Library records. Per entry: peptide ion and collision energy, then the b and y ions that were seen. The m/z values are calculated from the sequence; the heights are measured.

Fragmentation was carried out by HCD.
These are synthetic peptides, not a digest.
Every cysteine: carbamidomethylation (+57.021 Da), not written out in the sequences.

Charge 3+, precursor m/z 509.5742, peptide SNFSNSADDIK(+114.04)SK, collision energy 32
mass=147.1128;height=150 y1,
mass=202.0822;height=880 b2,
mass=234.1448;height=300 y2,
mass=295.1870;height=40 y4++,
mass=349.1506;height=210 b3,
mass=436.1827;height=100 b4,
mass=476.2827;height=1000 y3,
mass=550.2256;height=50 b5,
mass=589.3668;height=320 y4,
mass=589.7860;height=50 y10++,
mass=637.2576;height=180 b6,
mass=663.3203;height=60 y11++,
mass=704.3937;height=400 y5,
mass=819.4207;height=920 y6,
mass=890.4578;height=270 y7,
mass=938.3486;height=30 b9,
mass=977.4898;height=250 y8,
mass=1091.5327;height=90 y9,
mass=1178.5648;height=50 y10

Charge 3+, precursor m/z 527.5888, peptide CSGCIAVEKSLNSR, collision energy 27
mass=175.1190;height=30 y1,
mass=248.0699;height=150 b2,
mass=262.1510;height=20 y2,
mass=305.0914;height=70 b3,
mass=352.7061;height=80 y6++,
mass=376.1939;height=60 y3,
mass=417.2274;height=80 y7++,
mass=465.1221;height=30 b4,
mass=466.7616;height=140 y8++,
mass=489.2780;height=60 y4,
mass=502.2802;height=390 y9++,
mass=558.8222;height=220 y10++,
mass=576.3100;height=250 y5,
mass=578.2061;height=30 b5,
mass=638.8375;height=150 y11++,
mass=649.2432;height=50 b6,
mass=660.3077;height=20 b12++,
mass=667.3483;height=1000 y12++,
mass=704.4050;height=110 y6,
mass=710.8643;height=510 y13++,
mass=748.3116;height=20 b7,
mass=833.4476;height=110 y7,
mass=932.5160;height=70 y8,
mass=1003.5531;height=50 y9,
mass=1116.6372;height=10 y10

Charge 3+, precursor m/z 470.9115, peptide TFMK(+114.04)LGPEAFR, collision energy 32
mass=175.1190;height=140 y1,
mass=249.1234;height=280 b2,
mass=310.1635;height=350 y5++,
mass=322.1874;height=90 y2,
mass=338.6743;height=50 y6++,
mass=380.1638;height=20 b3,
mass=393.2245;height=350 y3,
mass=516.2853;height=100 y8++,
mass=522.2671;height=360 y4,
mass=581.8055;height=90 y9++,
mass=619.3198;height=520 y5,
mass=622.3018;height=40 b4,
mass=676.3413;height=1000 y6,
mass=735.3858;height=20 b5,
mass=789.4254;height=780 y7,
mass=792.4073;height=30 b6,
mass=1031.5632;height=60 y8

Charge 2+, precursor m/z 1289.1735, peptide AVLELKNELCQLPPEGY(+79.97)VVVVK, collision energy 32
mass=147.1128;height=40 y1,
mass=246.1812;height=70 y2,
mass=284.1969;height=40 b3,
mass=345.2496;height=90 y3,
mass=413.2395;height=120 b4,
mass=444.3181;height=50 y4,
mass=526.3235;height=70 b5,
mass=543.3865;height=30 y5,
mass=768.4614;height=70 b7,
mass=843.4376;height=80 y7,
mass=897.5040;height=80 b8,
mass=1010.5881;height=70 b9,
mass=1069.5330;height=90 y9,
mass=1166.5857;height=1000 y10,
mass=1170.6188;height=40 b10,
mass=1279.6698;height=80 y11,
mass=1298.6772;height=80 b11,
mass=1411.7614;height=340 b12,
mass=1567.7590;height=30 y13

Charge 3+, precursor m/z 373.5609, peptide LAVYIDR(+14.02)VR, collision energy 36
mass=175.1190;height=690 y1,
mass=185.1284;height=300 b2,
mass=222.6557;height=1000 y3++,
mass=274.1874;height=140 y2,
mass=280.1692;height=30 y4++,
mass=336.7112;height=150 y5++,
mass=418.2429;height=640 y6++,
mass=444.3041;height=70 y3,
mass=467.7771;height=470 y7++,
mass=503.2956;height=650 y8++,
mass=559.3311;height=30 y4,
mass=672.4152;height=20 y5,
mass=835.4785;height=30 y6

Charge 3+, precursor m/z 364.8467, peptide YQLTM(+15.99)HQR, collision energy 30
mass=175.1190;height=411 y1,
mass=220.6219;height=384 y3++,
mass=292.1292;height=205 b2,
mass=294.1396;height=178 y4++,
mass=303.1775;height=699 y2,
mass=344.6634;height=589 y5++,
mass=401.2054;height=288 y6++,
mass=440.2365;height=1000 y3,
mass=587.2719;height=274 y4,
mass=688.3195;height=384 y5,
mass=801.4036;height=41 y6

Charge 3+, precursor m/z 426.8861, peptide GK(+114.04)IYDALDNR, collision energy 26
mass=175.1190;height=40 y1,
mass=259.1401;height=100 y4++,
mass=289.1619;height=490 y2,
mass=294.6586;height=30 y5++,
mass=300.1666;height=130 b2,
mass=346.1741;height=20 b5++,
mass=381.6927;height=20 b6++,
mass=404.1888;height=1000 y3,
mass=413.2507;height=250 b3,
mass=433.7038;height=10 y7++,
mass=517.2729;height=500 y4,
mass=576.3140;height=50 b4,
mass=588.3100;height=270 y5,
mass=691.3409;height=140 b5,
mass=703.3369;height=290 y6,
mass=762.3781;height=320 b6,
mass=866.4003;height=50 y7

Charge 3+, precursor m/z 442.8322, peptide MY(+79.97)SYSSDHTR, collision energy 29
mass=175.1190;height=290 y1,
mass=207.1164;height=350 y3++,
mass=264.6299;height=70 y4++,
mass=276.1666;height=270 y2,
mass=308.1459;height=80 y5++,
mass=351.6619;height=300 y6++,
mass=375.0774;height=320 b2,
mass=413.2256;height=450 y3,
mass=433.1936;height=300 y7++,
mass=462.1094;height=190 b3,
mass=476.7096;height=500 y8++,
mass=528.2525;height=280 y4,
mass=598.2244;height=350 y9++,
mass=615.2845;height=400 y5,
mass=625.1728;height=70 b4,
mass=702.3165;height=1000 y6,
mass=865.3799;height=100 y7

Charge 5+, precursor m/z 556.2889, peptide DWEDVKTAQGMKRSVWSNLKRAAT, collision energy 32
mass=120.0655;height=146 y1,
mass=273.6715;height=49 y5++,
mass=302.1135;height=634 b2,
mass=330.2136;height=110 y6++,
mass=387.2350;height=61 y7++,
mass=418.2408;height=110 y4,
mass=430.7511;height=73 y8++,
mass=431.1561;height=61 b3,
mass=506.2951;height=24 y13+++,
mass=523.7907;height=61 y9++,
mass=546.1830;height=37 b4,
mass=546.3358;height=317 y5,
mass=549.9752;height=12 y14+++,
mass=568.9824;height=219 y15+++,
mass=611.6686;height=195 y16+++,
mass=616.8409;height=37 y11++,
mass=635.3476;height=427 y17+++,
mass=659.4199;height=98 y6,
mass=669.0302;height=1000 y18+++,
mass=711.7285;height=427 y19+++,
mass=744.7513;height=85 y20+++,
mass=758.9390;height=24 y13++,
mass=773.4628;height=73 y7,
mass=783.0936;height=61 y21+++,
mass=852.9700;height=134 y15++,
mass=860.4948;height=61 y8,
mass=916.9992;height=61 y16++,
mass=952.5178;height=37 y17++,
mass=1003.0416;height=49 y18++,
mass=1046.5741;height=24 y9

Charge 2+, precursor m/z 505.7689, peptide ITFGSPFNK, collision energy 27
mass=147.1128;height=20 y1,
mass=215.1390;height=570 b2,
mass=261.1557;height=50 y2,
mass=398.7030;height=170 y7++,
mass=408.2242;height=10 y3,
mass=449.2269;height=80 y8++,
mass=505.2769;height=260 y4,
mass=592.3090;height=90 y5,
mass=649.3304;height=410 y6,
mass=796.3988;height=1000 y7,
mass=897.4465;height=360 y8

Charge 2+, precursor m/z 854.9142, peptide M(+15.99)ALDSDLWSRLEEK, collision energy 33
mass=147.1128;height=270 y1,
mass=219.0798;height=910 b2,
mass=276.1554;height=320 y2,
mass=332.1638;height=750 b3,
mass=405.1980;height=90 y3,
mass=447.1908;height=340 b4,
mass=518.2820;height=120 y4,
mass=530.7929;height=70 y8++,
mass=631.8224;height=290 y10++,
mass=649.2498;height=180 b6,
mass=674.3832;height=100 y5,
mass=689.3359;height=130 y11++,
mass=717.3401;height=40 b12++,
mass=745.8779;height=330 y12++,
mass=761.4152;height=560 y6,
mass=781.3965;height=180 y13++,
mass=947.4945;height=730 y7,
mass=1060.5786;height=600 y8,
mass=1175.6055;height=330 y9,
mass=1262.6376;height=750 y10,
mass=1377.6644;height=1000 y11,
mass=1433.6730;height=180 b12,
mass=1490.7485;height=440 y12,
mass=1561.7856;height=100 y13

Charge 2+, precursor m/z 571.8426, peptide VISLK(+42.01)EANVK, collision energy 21
mass=147.1128;height=40 y1,
mass=213.1598;height=390 b2,
mass=246.1812;height=20 y2,
mass=300.1918;height=80 b3,
mass=360.2242;height=40 y3,
mass=365.7083;height=20 y6++,
mass=413.2758;height=20 b4,
mass=422.2504;height=40 y7++,
mass=431.2613;height=40 y4,
mass=465.7664;height=470 y8++,
mass=522.3084;height=100 y9++,
mass=560.3038;height=120 y5,
mass=583.3813;height=40 b5,
mass=712.4240;height=20 b6,
mass=730.4094;height=190 y6,
mass=783.4611;height=20 b7,
mass=843.4935;height=100 y7,
mass=897.5040;height=20 b8,
mass=930.5255;height=1000 y8,
mass=996.5724;height=40 b9,
mass=1043.6095;height=20 y9